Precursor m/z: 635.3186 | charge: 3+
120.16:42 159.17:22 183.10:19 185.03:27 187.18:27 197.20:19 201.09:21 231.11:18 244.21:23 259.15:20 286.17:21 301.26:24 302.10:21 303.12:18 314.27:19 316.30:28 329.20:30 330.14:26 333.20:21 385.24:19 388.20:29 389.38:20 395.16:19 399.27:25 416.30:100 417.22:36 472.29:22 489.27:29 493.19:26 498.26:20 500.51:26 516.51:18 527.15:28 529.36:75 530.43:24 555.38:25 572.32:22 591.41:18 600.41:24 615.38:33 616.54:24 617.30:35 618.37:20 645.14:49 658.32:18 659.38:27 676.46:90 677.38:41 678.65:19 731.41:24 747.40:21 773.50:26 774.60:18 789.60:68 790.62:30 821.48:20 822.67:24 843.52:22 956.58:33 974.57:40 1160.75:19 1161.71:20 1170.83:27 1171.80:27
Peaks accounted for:
- y3 +GPR, 329.20
- y4 +S, 416.30
- y5 +I, 529.36
- y6 +F, 676.46
- y7 +L, 789.60
- y9 +GQ, 974.57
- y11 +GE, 1160.75
- b2 +DD, 231.11
- y6-NH3, 659.38
- b5-H2O, 498.26
- a6, 617.30
- y4-NH3 or b4-H2O, 399.27
- imm. F, 120.16
- y5 13C, 530.43
- y6 13C, 677.38
- y7 13C, 790.62
Top candidate: DDVSVEVGEGQLFISGPR
Confidence in the match: almost certain
Elemental formula: C82H130N22O30; Monoisotopic mass: 1902.9323 Da; Backbone bonds with an ion: 8 of 17; Residues the ladder does not order: V3-V7, G8-E9, G10-Q11, G16-R18

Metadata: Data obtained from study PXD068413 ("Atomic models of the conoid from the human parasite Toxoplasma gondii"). Biological source: Toxoplasma gondii. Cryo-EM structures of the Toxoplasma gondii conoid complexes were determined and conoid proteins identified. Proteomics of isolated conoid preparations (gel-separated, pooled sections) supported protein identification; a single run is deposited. Cleaved with trypsin. Spectra were acquired on Orbitrap Eclipse. Fragment tolerance: 0.5 m/z.